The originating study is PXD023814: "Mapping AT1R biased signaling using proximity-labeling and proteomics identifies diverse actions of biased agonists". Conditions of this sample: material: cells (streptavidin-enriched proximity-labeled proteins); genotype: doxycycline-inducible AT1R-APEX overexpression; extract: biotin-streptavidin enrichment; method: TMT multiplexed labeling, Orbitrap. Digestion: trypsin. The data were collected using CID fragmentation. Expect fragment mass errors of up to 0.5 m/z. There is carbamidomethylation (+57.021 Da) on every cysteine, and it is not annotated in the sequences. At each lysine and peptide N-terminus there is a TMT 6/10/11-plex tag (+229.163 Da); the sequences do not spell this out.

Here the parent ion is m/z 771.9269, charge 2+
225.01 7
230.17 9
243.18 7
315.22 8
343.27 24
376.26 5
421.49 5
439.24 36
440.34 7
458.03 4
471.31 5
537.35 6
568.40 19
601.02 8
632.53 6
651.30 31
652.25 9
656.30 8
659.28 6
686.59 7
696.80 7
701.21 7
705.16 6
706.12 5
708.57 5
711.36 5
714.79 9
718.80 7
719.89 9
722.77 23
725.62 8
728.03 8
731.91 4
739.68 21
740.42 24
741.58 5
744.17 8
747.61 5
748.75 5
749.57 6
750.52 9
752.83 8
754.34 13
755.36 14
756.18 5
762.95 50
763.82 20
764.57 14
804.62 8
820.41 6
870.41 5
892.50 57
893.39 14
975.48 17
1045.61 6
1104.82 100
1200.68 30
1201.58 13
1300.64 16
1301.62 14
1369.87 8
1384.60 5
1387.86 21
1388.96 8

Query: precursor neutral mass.
The calculation (m/z − 1.00728) × 2 returns 1541.839 Da.

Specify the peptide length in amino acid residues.
Length: 12 residues.

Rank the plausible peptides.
{"LPQPVQPDPVSH": "99%"}

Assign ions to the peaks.
225.01 y(2)-H2O
243.18 y(2)
315.22 a(1)
343.27 b(1)
439.24 y(4)
568.40 b(3)
601.02 y(11)^2
651.30 y(6)
652.25 y(6) M+1
747.61 b(5)-NH3
762.95 p-H2O^2
892.50 b(6)
893.39 b(6) M+1
975.48 y(9)
1104.82 b(8)
1200.68 y(11)
1300.64 b(10)
1301.62 b(10) M+1
1369.87 b(11)-H2O
1387.86 b(11)
1388.96 b(11) M+1